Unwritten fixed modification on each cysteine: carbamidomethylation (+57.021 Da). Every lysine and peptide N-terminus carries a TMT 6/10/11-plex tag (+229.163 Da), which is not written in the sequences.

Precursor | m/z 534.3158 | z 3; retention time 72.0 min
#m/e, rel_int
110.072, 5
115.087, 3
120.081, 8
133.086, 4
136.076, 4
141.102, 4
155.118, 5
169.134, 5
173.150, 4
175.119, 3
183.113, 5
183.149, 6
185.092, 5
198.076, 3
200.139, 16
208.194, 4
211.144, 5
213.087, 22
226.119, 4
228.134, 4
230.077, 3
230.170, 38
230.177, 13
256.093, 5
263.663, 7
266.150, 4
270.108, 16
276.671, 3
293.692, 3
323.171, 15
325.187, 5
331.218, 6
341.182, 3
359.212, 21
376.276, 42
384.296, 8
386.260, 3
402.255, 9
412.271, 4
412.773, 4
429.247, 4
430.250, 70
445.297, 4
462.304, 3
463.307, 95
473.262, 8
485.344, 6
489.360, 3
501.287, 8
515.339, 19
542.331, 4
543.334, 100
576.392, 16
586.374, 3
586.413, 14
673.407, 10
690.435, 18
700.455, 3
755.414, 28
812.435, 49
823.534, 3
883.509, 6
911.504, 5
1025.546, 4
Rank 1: EALPDGVNISK
Posterior probability: 99%
Runners-up: n/a
Monoisotopic mass: 1599.9238 Da
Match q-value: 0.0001
Protein's organism: Homo sapiens
Residues the ladder does not order: P4-D5
Ion assignments: 376.276 y1; 463.307 y2; 576.392 y3; 690.435 y4; 359.212 b1; 430.250 b2; 543.334 b3; 755.414 b5; 812.435 b6; 911.504 b7; 1025.546 b8; 445.297 y2-H2O; 673.407 y4-NH3; 331.218 a1; 402.255 a2; 515.339 a3; 883.509 a7; 183.149 internal-LP-CO; 185.092 internal-PD-CO; 200.139 internal-NI-CO; 211.144 internal-LP; 213.087 internal-PD; 228.134 internal-NI; 270.108 internal-PDG; 230.170 whole tag

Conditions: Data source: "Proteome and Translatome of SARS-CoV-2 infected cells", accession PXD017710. The analysed material came from Homo sapiens. Experimental condition: run type: fraction series; material: cells; fraction: 3. For digestion, trypsin was used. The spectra come from Q Exactive HF, and fragmentation was by HCD.